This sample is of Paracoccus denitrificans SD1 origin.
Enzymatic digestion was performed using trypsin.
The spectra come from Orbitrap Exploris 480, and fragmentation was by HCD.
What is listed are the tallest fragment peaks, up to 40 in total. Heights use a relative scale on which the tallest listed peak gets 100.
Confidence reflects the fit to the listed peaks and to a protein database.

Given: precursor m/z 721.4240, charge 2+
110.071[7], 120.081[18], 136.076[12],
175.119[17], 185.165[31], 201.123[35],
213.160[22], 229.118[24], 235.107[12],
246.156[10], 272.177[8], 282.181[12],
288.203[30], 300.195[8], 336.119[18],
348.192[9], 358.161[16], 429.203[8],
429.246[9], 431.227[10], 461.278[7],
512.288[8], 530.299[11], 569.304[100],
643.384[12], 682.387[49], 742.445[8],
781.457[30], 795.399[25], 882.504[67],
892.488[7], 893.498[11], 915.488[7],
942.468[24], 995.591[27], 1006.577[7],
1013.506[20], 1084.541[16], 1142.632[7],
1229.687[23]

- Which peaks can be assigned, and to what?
  y_1: 175.119
y_2: 246.156
y_5: 569.304
y_6: 682.387
y_7: 781.457
y_8: 882.504
y_9: 995.591
y_11: 1229.687
b_2: 213.160
b_3: 300.195
b_3-H2O: 282.181
b_4-H2O: 429.246
b_6-H2O: 643.384
b_7-H2O: 742.445
a_2: 185.165
internal TV: 201.123
internal SF: 235.107
internal SFL: 348.192
internal FLTV: 461.278
immonium F: 120.081

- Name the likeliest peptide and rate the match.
  LVSFLTVLPPEAR
Probability: 0.99

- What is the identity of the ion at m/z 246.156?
  The ion observed at m/z 246.156 is y_2. It represents the last 2 residues (AR), charge 1+.

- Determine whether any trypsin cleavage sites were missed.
  None were missed.

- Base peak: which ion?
  You are looking at y_5 at m/z 569.304, which corresponds to the last 5 residues (PPEAR), charge 1+.